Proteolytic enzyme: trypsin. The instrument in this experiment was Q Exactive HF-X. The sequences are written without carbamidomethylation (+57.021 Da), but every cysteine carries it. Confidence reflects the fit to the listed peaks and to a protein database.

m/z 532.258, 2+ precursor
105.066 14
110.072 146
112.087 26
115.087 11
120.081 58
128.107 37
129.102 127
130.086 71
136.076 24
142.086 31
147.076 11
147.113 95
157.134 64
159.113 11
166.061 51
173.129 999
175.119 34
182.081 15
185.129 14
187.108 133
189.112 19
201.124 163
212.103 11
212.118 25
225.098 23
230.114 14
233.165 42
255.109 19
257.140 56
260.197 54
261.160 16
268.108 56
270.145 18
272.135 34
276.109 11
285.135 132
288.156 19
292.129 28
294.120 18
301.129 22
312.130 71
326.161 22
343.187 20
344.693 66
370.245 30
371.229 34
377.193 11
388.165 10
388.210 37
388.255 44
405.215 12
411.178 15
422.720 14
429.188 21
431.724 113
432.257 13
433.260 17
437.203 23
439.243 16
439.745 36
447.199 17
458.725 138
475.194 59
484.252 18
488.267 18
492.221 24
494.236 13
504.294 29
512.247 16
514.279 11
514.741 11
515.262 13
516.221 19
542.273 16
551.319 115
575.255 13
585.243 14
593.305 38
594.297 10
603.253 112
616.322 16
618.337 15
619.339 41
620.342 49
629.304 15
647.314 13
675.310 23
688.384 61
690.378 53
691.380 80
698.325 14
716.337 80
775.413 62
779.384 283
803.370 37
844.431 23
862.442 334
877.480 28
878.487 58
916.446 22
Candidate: FHWRPTGY (prob. 0.98)
Modified residues: none
Chemical formula: C52H66N14O11
Matched intensity: 18%
Cleavages seen: 5 of 7
Cleavage: one end was not made by the enzyme
Order taken from the database: P5-G7
Peak annotations:
- 110.072: immonium H
- 112.087: immonium R-NH3
- 120.081: immonium F
- 136.076: immonium Y
- 182.081: y1
- 257.140: a2
- 285.135: b2
- 437.203: y4
- 458.725: y7++
- 593.305: y5
- 779.384: y6
- 916.446: y7